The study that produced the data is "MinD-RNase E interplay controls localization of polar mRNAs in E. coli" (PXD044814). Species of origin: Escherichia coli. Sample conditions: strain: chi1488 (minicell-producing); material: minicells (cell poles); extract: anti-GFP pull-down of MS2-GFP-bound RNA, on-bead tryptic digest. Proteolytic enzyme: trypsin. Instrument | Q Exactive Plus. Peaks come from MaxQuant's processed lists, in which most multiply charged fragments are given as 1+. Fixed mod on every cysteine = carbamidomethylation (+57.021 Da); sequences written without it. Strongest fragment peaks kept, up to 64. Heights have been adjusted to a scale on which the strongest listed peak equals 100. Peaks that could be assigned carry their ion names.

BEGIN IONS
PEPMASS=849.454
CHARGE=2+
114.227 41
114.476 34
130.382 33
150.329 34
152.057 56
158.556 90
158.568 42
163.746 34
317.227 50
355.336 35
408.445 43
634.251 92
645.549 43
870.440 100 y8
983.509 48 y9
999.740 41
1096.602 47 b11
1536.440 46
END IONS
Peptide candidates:
1. GIATCVLLGNPAEINR - 60%